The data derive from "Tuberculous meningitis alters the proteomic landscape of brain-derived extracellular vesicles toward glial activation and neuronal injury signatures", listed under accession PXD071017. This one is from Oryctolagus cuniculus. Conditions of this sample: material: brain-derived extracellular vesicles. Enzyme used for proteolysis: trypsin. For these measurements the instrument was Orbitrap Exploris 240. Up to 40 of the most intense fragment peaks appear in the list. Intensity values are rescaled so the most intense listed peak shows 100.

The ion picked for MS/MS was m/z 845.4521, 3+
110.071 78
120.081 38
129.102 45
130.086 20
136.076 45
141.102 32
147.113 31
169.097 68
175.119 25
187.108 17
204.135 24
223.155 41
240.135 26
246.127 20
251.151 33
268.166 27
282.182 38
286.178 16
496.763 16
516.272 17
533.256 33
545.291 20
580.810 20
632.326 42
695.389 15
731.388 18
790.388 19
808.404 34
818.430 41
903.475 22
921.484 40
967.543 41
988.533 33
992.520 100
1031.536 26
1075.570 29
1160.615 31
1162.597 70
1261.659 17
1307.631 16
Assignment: AVGHIN[Deamidated]NTIAPALVSSGLSVVEQEK
ID confidence: 50%
Other possibilities: AVGHINN[Deamidated]TIAPALVSSGLSVVEQEK (prob. 40%)
Too few site-determining ions to place the modification firmly.
Measured neutral mass: 2533.334 Da
Assigned peaks, taking the likeliest candidate: 110.071 imm(H) | 129.102 y1-H2O | 130.086 y1-NH3 | 141.102 int AP-CO | 147.113 y1 | 169.097 int AP | 187.108 int VS | 223.155 int HI-CO | 240.135 int APA | 251.151 int HI | 268.166 int TIA-H2O | 282.182 int IAP | 286.178 int TIA | 496.763 b10²⁺ | 533.256 y4 | 545.291 b11²⁺ | 580.810 b12²⁺ | 632.326 y5 | 731.388 y6 | 790.388 b8-H2O | 808.404 b8 | 818.430 y7 | 903.475 b9-H2O | 921.484 b9 | 988.533 y9 | 992.520 b10 | 1075.570 y10 | 1160.615 b12 | 1162.597 y11 | 1261.659 y12